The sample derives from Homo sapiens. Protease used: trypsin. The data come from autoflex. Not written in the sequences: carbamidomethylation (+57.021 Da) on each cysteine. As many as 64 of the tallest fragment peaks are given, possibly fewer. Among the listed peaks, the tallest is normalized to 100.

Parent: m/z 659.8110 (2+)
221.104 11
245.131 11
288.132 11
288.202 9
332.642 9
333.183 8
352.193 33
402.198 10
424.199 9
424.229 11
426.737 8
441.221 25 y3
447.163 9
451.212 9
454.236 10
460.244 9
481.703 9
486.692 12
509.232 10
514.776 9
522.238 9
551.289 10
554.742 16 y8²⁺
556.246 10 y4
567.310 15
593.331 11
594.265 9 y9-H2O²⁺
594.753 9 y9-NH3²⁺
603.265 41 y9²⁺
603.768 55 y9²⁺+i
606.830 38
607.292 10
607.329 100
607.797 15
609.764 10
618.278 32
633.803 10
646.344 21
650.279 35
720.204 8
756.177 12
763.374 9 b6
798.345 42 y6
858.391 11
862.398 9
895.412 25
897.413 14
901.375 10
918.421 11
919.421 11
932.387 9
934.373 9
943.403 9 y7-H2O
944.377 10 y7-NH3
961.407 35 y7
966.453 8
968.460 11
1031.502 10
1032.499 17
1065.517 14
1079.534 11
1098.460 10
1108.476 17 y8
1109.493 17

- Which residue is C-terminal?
  That is arginine (R).

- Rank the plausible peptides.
  LPFYNQDHER, probability 99%

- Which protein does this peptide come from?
  RAC-beta serine/threonine-protein kinase (AKT2, P31751), residues 348 to 357.